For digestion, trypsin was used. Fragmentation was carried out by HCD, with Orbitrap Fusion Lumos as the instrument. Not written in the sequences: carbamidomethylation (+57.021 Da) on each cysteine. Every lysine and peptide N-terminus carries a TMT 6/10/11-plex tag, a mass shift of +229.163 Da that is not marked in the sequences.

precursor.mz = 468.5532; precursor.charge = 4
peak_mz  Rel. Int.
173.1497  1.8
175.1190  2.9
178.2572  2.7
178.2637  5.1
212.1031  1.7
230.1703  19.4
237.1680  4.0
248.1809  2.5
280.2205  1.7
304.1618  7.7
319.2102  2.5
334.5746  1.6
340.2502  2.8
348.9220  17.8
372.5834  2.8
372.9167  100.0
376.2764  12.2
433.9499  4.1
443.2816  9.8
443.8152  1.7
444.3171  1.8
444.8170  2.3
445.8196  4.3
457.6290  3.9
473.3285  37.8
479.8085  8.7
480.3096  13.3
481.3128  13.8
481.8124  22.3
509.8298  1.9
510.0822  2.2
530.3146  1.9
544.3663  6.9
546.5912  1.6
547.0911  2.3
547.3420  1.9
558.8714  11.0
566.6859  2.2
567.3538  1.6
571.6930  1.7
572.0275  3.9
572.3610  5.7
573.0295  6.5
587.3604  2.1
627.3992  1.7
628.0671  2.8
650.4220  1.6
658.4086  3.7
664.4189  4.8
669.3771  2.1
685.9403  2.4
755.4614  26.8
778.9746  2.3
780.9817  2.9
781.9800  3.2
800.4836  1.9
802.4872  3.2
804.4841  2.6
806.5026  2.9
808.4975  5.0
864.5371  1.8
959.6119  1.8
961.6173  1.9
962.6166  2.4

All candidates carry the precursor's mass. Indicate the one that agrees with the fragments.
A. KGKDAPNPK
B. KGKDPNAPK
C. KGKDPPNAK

B: KGKDPNAPK.

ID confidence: very strong, 99%
Peak labels: internal PN (212.1031); intact tag (230.1703); y2(2+) (237.1680); b3(3+) (334.5746); b4(3+) (372.9167); y1 (376.2764); b6(3+) (443.2816); y2 (473.3285); internal GKD (530.3146); y3 (544.3663); b4(2+) (558.8714); y4 (658.4086); b6(2+) (664.4189); y5 (755.4614)